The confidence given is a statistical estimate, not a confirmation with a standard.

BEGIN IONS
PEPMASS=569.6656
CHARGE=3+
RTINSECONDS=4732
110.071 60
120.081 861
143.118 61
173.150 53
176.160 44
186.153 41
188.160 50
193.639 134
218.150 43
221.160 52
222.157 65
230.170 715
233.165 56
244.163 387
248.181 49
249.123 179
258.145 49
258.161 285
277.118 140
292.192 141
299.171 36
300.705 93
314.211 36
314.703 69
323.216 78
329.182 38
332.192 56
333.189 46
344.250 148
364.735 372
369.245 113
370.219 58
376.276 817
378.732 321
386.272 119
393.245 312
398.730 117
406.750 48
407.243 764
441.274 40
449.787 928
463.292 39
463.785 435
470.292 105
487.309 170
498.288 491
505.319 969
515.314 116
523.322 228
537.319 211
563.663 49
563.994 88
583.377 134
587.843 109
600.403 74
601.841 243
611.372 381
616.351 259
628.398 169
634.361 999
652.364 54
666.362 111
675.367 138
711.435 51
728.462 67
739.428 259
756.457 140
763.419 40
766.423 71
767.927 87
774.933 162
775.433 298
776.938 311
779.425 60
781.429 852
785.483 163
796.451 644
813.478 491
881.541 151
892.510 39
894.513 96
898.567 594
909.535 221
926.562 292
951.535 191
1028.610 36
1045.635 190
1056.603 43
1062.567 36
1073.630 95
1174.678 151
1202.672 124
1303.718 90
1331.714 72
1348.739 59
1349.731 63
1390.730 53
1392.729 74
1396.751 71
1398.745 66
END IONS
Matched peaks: 376.276 is y_1 +K[+229.1629]; 505.319 is y_2 +E; 634.361 is y_3 +E; 781.429 is y_4 +F; 894.513 is y_5 +L; 951.535 is y_6 +G; 386.272 is b_1 +[+229.1629]-R; 193.639 is b_1++; 515.314 is b_2 +E; 258.161 is b_2++; 628.398 is b_3 +I; 314.703 is b_3++; 756.457 is b_4 +Q; 378.732 is b_4++; 813.478 is b_5 +G; 407.243 is b_5++; 926.562 is b_6 +L; 463.785 is b_6++; 1073.630 is b_7 +F; 537.319 is b_7++; 1202.672 is b_8 +E; 601.841 is b_8++; 1331.714 is b_9 +E; 666.362 is b_9++; 487.309 is y_2-H2O; 616.351 is y_3-H2O; 763.419 is y_4-H2O; 1062.567 is y_7-NH3; 1174.678 is y_8-H2O; 587.843 is y_8-H2O++; 1303.718 is y_9-H2O; 652.364 is y_9-H2O++; 498.288 is b_2-NH3; 611.372 is b_3-NH3; 739.428 is b_4-NH3; 370.219 is b_4-NH3++; 796.451 is b_5-NH3; 398.730 is b_5-NH3++; 909.535 is b_6-NH3; 1056.603 is b_7-NH3; 600.403 is a_3; 728.462 is a_4; 785.483 is a_5; 898.567 is a_6; 1045.635 is a_7; 563.663 is precursor-H2O+++; 563.994 is precursor-NH3+++; 249.123 is int(FE-CO); 277.118 is int(FE); 299.171 is int(IQG); 120.081 is Imm-F; 230.170 is cleaved tag
Proposed sequence: [+229.1629]-REIQGLFEEK[+229.1629], 99%
Precursor error: -1.1 ppm; Backbone bonds with an ion: 9 of 9; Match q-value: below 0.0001; Protein's organism: Mus musculus; Stretches of unproven order: none

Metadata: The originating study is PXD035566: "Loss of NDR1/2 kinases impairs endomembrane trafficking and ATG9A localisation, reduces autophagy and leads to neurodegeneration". organism=Mus musculus. Sample details: strain: C57BL/6J background; material: hippocampus; time: postnatal day 20; extract: total proteome (phospho-enrichment flow-through), high-pH reversed-phase fraction; tmt mix: 5 control and 5 Ndr1/2 double knockout hippocampi; fraction: high-pH fraction 4. The protein sample was treated with trypsin for digestion. Instrument and fragmentation method: Orbitrap Eclipse, HCD.